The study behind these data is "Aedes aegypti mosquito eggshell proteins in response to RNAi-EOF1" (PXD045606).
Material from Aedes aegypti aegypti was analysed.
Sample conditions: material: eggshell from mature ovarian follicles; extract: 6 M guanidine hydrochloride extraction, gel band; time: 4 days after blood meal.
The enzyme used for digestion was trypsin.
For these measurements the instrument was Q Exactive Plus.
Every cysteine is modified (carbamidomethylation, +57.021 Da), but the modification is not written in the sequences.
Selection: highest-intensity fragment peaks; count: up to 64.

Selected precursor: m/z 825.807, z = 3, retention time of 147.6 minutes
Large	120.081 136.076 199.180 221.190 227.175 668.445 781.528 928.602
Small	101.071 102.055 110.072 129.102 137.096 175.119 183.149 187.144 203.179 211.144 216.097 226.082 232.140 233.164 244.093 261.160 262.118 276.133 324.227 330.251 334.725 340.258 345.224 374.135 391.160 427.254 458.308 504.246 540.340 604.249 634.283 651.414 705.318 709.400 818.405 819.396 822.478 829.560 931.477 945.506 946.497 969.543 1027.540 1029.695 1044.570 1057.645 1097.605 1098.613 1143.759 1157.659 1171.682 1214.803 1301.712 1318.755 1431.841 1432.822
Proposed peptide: ILIAEYQNVIFNEFLPILLGR
Estimated confidence: 0.99
Elemental formula: C119H187N27O30
Cleavages seen: 15 of 20
Order not fixed by the main ion series: A4-E5, Y6-N8, P16-I17
Fragment ions:
mz,ion
668.445,y6
120.081,imm F
928.602,y8
227.175,b2
781.528,y7
136.076,imm Y
199.180,a2
1318.755,y11
1171.682,y10
1044.570,b9
391.160,int. FNE
458.308,y4
334.725,y6++
175.119,y1
183.149,int. LP-CO
262.118,int. FN
232.140,y2
945.506,b8
1057.645,y9
211.144,int. LP
427.254,int. LIAE
345.224,y3
244.093,int. NE
324.227,int. LPI
340.258,b3
1157.659,b10
540.340,b5
1431.841,y12
1027.540,b9-NH3
226.082,int. NE-H2O
233.164,int. IF-CO
261.160,int. IF
101.071,imm Q
504.246,int. IFNE
216.097,int. NE-CO
1301.712,y11-NH3
651.414,y6-NH3
102.055,imm E